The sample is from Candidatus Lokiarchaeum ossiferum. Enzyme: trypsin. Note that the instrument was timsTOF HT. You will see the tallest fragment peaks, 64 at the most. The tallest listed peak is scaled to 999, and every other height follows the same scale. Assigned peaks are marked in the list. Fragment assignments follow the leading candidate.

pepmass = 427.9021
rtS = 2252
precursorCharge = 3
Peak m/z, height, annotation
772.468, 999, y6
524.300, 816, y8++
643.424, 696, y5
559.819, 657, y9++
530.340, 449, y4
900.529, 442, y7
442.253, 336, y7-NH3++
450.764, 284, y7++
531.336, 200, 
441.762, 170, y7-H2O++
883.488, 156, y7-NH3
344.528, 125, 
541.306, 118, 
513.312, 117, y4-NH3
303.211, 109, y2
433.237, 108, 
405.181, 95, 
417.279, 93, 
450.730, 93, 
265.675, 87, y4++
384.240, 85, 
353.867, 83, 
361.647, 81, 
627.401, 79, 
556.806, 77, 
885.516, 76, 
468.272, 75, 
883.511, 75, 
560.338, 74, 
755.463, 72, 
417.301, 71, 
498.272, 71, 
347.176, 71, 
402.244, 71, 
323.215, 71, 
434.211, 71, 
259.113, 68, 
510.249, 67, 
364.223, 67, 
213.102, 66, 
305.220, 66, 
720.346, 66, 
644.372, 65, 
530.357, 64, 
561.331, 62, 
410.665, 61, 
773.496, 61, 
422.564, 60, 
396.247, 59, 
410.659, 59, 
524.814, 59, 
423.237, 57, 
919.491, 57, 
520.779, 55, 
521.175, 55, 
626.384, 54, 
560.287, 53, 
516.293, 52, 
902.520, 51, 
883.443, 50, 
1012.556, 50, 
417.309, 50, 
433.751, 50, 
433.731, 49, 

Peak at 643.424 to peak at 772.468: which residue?
Delta = 129.044; match: glutamate (E) (residue mass 129.043).

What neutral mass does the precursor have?
1280.684 Da, the result of (m/z minus 1.00728) times 3.

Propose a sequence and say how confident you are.
YAFQELNLRK
Match probability: 99%

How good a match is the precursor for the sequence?
That is an error of -2.5 ppm, since the calculated m/z is 427.9032.

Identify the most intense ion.
For m/z 772.468, the assignment is y6: the last 6 residues (ELNLRK), charge 1+.